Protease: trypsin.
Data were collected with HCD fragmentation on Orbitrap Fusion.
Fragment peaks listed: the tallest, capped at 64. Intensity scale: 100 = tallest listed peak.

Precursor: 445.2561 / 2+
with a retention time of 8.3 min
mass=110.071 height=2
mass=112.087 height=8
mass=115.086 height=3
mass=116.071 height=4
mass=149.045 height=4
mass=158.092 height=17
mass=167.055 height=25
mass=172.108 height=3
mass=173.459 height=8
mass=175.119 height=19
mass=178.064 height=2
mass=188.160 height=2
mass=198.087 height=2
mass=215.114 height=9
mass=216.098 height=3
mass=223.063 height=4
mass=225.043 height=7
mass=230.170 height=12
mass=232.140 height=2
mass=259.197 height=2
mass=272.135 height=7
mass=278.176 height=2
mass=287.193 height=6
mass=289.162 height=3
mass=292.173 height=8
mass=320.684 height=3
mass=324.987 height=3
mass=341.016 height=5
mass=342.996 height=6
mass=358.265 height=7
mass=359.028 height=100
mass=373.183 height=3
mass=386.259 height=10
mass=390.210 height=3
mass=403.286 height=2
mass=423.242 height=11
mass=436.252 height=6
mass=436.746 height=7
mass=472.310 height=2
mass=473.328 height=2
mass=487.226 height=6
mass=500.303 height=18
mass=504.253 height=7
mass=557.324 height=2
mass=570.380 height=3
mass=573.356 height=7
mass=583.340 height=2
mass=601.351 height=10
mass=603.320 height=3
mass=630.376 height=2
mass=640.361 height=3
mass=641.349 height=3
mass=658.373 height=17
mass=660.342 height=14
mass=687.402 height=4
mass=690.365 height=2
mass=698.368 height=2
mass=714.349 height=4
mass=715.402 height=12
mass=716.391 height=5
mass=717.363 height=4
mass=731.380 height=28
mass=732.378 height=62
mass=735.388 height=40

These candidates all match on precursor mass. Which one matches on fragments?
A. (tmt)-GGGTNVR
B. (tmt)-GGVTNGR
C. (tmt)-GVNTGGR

The answer is (tmt)-GVNTGGR, option C.

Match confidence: confident, 99%
Peak identities:
112.087,Imm-R-NH3
158.092,y1-NH3
175.119,y1
198.087,internal TGG-H2O
215.114,y2-NH3
216.098,internal TGG
230.170,whole tag
232.140,y2
259.197,a1
272.135,y3-NH3
287.193,b1
289.162,y3
358.265,a2
373.183,y4-NH3
386.259,b2
390.210,y4
436.252,precursor-H2O++
436.746,precursor-NH3++
472.310,a3
487.226,y5-NH3
500.303,b3
504.253,y5
573.356,a4
583.340,b4-H2O
601.351,b4
603.320,y6
630.376,a5
640.361,b5-H2O
641.349,b5-NH3
658.373,b5
698.368,b6-NH3